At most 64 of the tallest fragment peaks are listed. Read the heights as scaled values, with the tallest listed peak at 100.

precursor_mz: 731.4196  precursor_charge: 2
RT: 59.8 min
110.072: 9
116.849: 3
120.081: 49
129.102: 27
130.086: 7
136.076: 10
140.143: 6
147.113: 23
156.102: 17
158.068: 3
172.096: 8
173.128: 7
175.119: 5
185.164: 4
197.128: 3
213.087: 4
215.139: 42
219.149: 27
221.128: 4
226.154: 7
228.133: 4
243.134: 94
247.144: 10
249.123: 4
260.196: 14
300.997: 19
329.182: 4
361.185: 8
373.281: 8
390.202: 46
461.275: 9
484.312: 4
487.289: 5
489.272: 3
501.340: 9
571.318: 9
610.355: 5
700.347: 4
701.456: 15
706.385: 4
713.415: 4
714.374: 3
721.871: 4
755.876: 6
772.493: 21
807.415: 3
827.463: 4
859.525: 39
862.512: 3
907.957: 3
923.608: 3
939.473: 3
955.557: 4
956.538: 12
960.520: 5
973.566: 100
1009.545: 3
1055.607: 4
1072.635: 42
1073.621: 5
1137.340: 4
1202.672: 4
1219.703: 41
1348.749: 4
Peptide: LEFVNSAK[Lactyl]QLLK - good
Mods: lactylation on K8
Explained intensity: 78%
Order not shown by the fragments: none
Identified fragments:
mz,ion
973.566,y8
243.134,b2
120.081,imm F
390.202,b3
1072.635,y9
215.139,a2
1219.703,y10
859.525,y7
129.102,y1-18
219.149,FV-28 internal
147.113,y1
772.493,y6
701.456,y5
260.196,y2
956.538,y8-17
247.144,FV internal
461.275,a4
501.340,y4
361.185,FVN internal
373.281,y3
130.086,y1-17
487.289,y8^2+
610.355,y10^2+
1055.607,y9-17
1348.749,y11
329.182,K[Lactyl]Q internal
484.312,y4-17
955.557,y8-18
1202.672,y10-17
489.272,b4

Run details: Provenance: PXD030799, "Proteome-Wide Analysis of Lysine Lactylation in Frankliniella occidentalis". The material is from Frankliniella sp. BIOUG14947-G11. Survey of lysine lactylation across the proteome of the western flower thrips, a vector of plant viruses. Whole thrips proteins were digested and lactylated peptides were enriched with an anti-lactyllysine antibody; there are no experimental groups. Recorded for this sample: material: whole insect; extract: anti-lactyllysine immunoaffinity enrichment. The sample was digested using trypsin. Which instrument and fragmentation? Q Exactive HF and HCD.